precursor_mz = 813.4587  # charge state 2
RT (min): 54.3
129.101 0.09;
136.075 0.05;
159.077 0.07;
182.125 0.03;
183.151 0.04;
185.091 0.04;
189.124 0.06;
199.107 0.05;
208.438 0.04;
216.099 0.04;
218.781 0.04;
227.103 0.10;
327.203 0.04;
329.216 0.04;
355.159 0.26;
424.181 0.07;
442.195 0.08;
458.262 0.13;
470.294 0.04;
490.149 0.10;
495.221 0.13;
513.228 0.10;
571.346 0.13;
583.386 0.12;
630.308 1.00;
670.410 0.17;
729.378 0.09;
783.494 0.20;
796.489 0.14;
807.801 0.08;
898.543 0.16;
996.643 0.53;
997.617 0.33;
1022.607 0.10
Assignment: SLKEIVINVPEQSAV
Posterior probability: 0.99
Modified residues: none; Formula: C72H124N18O24; Precursor error: -0.5 ppm; Intensity explained: 50%; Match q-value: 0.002; From protein: Stomatin-like protein 2, mitochondrial (STOML2, Q9UJZ1); Location: 78-92; Taxon: Homo sapiens; Observed mass: 1624.903 Da
Explained peaks:
189.124	y2
327.203	internal VIN
329.216	b3
355.159	internal PEQ
442.195	internal PEQS
458.262	b4
470.294	internal KEIV
513.228	internal PEQSA
571.346	b5
630.308	y6
670.410	b6
729.378	y7
783.494	b7

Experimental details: This sample is of Homo sapiens origin. Digestion protocol: none (no protease). Measurements were performed with Q Exactive as the instrument.